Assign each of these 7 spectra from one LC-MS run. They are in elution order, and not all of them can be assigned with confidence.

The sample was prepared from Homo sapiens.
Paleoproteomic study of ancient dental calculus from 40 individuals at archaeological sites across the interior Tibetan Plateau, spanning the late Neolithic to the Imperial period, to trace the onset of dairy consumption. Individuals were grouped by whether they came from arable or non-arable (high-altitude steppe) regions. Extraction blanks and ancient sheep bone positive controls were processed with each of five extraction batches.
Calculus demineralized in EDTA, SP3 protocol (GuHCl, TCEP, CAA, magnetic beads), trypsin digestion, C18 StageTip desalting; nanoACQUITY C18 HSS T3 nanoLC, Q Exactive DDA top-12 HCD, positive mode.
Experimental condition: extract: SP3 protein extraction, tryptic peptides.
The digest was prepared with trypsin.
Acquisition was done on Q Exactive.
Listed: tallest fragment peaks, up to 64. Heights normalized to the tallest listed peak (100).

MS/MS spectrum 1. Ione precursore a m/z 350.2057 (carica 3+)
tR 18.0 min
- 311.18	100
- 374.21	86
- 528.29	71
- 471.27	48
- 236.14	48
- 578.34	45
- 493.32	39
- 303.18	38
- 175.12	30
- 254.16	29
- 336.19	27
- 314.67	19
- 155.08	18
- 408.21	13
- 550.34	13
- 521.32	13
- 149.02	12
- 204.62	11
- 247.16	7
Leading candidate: RPGPIGPAGAR - 99%
Modified residues: none | Calculated monoisotopic mass: 1047.5938 Da | Cleavage: one end was not made by the enzyme
Matched peaks: 155.08 (int(PG)) | 175.12 (y1) | 204.62 (b4^2) | 236.14 (y5^2) | 254.16 (b2) | 303.18 (y3) | 311.18 (b3) | 374.21 (y4) | 471.27 (y5) | 493.32 (a5) | 521.32 (b5) | 528.29 (y6) | 550.34 (a6) | 578.34 (b6)

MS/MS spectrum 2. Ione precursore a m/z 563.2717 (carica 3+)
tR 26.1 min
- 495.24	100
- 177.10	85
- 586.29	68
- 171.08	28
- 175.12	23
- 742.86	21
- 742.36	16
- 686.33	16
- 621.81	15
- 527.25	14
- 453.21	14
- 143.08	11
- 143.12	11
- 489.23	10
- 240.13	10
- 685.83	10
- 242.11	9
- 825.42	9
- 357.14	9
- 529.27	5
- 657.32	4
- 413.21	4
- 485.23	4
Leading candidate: not identified

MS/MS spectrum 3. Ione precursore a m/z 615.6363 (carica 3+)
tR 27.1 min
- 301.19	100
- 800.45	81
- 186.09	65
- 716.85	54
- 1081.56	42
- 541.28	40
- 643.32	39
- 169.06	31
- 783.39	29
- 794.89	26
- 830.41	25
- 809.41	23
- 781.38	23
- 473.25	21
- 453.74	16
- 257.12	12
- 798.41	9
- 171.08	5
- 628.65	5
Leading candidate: GQAGVM[Oxidation]GFP[Oxidation]GPKGAAGEPGK - 35%
Matched peaks: 169.06 (b2-17) | 171.08 (int(P[Oxidation]G)) | 186.09 (b2) | 257.12 (b3) | 301.19 (y3) | 541.28 (y12^2) | 643.32 (y14^2) | 716.85 (y15^2) | 794.89 (y17^2) | 798.41 (y18-64^2) | 830.41 (y18^2) | 1081.56 (y12)

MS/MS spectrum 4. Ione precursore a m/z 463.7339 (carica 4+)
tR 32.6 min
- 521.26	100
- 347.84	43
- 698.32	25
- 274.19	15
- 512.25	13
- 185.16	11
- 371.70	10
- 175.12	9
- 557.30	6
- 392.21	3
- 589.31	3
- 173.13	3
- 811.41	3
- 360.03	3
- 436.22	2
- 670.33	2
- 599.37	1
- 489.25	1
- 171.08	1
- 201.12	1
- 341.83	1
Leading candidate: GLHGEFGLP[Oxidation]GP[Oxidation]AGP[Oxidation]RGER - 40%
Matched peaks: 171.08 (int(P[Oxidation]G)) | 175.12 (y1) | 347.84 (y10^3) | 436.22 (y8^2) | 512.25 (y10-18^2) | 521.26 (y10^2) | 670.33 (y6-17) | 698.32 (b7) | 811.41 (b8)

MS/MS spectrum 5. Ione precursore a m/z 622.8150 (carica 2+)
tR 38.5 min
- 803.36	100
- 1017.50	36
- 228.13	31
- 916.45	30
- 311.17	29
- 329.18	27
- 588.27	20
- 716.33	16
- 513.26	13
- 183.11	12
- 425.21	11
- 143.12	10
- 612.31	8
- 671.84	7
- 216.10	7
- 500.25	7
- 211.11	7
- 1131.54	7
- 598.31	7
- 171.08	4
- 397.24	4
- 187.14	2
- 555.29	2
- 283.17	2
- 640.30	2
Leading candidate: LNTLSQYSRY - 99%
Modified residues: none | Calculated monoisotopic mass: 1243.6197 Da | Cleavage: one end was not made by the enzyme
Matched peaks: 211.11 (b2-17) | 216.10 (int(NT)) | 228.13 (b2) | 311.17 (b3-18) | 329.18 (b3) | 425.21 (y3) | 500.25 (y8-18^2) | 588.27 (y4) | 716.33 (y5) | 803.36 (y6) | 916.45 (y7) | 1017.50 (y8) | 1131.54 (y9)

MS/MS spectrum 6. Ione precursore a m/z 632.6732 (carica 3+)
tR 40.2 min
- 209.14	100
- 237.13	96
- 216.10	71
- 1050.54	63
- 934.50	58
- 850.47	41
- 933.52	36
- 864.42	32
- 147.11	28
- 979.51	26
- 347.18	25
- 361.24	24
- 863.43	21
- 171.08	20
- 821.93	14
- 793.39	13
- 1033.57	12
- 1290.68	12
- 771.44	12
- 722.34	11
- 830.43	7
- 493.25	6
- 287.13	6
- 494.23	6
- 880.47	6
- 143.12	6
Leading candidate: HVQQIDAAVYLREPQ[Deamidated]K - 65%; else HVQQ[Deamidated]IDAAVYLREPQK - 15%
Too few site-determining ions to place the modification firmly.
Matched peaks (top candidate): 147.11 (y1) | 209.14 (a2) | 237.13 (b2) | 347.18 (b3-18) | 493.25 (b4) | 771.44 (y6) | 821.93 (y14-17^2) | 830.43 (y14^2) | 863.43 (b8) | 934.50 (y7) | 1033.57 (y8) | 1290.68 (y11)

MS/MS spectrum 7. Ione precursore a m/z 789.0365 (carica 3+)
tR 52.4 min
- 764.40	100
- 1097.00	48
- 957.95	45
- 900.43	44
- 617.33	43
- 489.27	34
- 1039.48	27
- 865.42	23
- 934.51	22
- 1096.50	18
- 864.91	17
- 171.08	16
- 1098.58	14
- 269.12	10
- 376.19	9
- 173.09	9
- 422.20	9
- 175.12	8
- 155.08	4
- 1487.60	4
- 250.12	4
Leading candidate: ATNYN[Deamidated]AGDRSTDYGIFQINSR selected as M+1 - 90%
Modified residues: deamidation on N5 | Calculated monoisotopic mass: 2363.0778 Da
Matched peaks: 155.08 (b2-18) | 173.09 (b2) | 175.12 (y1) | 269.12 (b3-18) | 376.19 (y3) | 489.27 (y4) | 617.33 (y5) | 764.40 (y6) | 864.91 (y15^2) | 865.42 (y15^2 iso1) | 900.43 (y16^2) | 934.51 (y8) | 957.95 (y17^2) | 1039.48 (y18^2) | 1096.50 (y19^2) | 1097.00 (y19^2 iso1) | 1487.60 (b14)